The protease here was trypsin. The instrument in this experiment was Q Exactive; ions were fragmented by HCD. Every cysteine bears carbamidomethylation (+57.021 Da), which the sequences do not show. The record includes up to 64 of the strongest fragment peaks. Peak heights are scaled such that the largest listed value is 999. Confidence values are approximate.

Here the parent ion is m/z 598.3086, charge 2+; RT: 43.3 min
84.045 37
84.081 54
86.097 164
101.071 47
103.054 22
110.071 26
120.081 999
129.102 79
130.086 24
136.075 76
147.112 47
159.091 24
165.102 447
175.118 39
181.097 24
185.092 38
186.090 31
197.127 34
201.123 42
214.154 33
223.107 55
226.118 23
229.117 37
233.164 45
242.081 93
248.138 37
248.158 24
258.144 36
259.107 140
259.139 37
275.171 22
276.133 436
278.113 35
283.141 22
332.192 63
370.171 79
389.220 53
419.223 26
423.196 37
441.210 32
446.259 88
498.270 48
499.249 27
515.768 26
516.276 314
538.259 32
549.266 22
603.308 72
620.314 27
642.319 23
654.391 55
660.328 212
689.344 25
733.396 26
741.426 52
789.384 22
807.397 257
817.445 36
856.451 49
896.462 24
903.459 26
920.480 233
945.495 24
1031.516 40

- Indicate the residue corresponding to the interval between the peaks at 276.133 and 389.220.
  The distance between the peaks is 113.087, which fits the residue mass of leucine or isoleucine (L/I), 113.084.

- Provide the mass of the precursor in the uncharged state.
  Using (m/z − 1.00728) × 2, the mass is 1194.603 Da.

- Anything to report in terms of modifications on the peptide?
  Modifications to report: none.

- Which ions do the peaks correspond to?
  147.11 y1
275.17 y2
332.19 y3
419.22 y4
516.28 y5
603.31 y6
660.33 y7
807.40 y8
920.48 y9
276.13 b2
389.22 b3
129.10 y1-H2O
130.09 y1-NH3
258.14 y2-NH3
498.27 y5-H2O
499.25 y5-NH3
642.32 y7-H2O
789.38 y8-H2O
903.46 y9-NH3
1031.52 y10-NH3
515.77 y10-H2O++
259.11 b2-NH3
248.14 a2
185.09 SP internal
370.17 PSGQ internal
84.05 immonium Q-NH3
84.08 immonium K-NH3
86.10 immonium L/I
101.07 immonium Q
120.08 immonium F

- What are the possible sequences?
  1. FQLFGSPSGQK (0.99)